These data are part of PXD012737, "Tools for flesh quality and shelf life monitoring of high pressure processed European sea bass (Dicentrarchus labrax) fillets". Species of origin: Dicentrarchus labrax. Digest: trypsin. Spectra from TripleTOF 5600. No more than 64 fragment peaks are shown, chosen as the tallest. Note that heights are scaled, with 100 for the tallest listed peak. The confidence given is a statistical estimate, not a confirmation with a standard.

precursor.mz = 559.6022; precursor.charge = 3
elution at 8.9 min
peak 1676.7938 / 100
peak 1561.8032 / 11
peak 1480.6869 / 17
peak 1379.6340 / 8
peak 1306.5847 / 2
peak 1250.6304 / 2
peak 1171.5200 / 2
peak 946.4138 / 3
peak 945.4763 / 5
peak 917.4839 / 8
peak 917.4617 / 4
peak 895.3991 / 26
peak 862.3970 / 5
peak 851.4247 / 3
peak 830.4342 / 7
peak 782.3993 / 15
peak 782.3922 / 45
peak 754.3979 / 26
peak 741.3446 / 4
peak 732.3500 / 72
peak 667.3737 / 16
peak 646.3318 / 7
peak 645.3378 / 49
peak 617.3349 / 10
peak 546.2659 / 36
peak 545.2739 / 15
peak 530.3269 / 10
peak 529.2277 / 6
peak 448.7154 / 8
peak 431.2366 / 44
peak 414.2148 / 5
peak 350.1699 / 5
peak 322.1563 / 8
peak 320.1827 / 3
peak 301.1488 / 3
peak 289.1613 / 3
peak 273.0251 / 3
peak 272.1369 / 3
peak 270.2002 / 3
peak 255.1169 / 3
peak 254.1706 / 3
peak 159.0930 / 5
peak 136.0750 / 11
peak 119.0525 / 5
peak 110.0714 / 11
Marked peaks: y2 +NR (289.1613); y4 +AA (431.2366); y5 +D (546.2659); y6 +W (732.3500); y7 +Y (895.3991); b5 (645.3378); b6 +H (782.3922); b7 +Y (945.4763); y2-NH3 (272.1369); y4-NH3 (414.2148); y5-NH3 (529.2277); a6 (754.3979); a7 (917.4617); parent (1676.7938); imm(H) (110.0714); imm(Y) (136.0750); imm(W) (159.0930)
Candidates:
  DIRPYHYWDAANR 99%
Chemical formula: C76H105N23O21; Cleavages seen: 6 of 12; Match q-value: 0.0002; Measured neutral mass: 1675.785 Da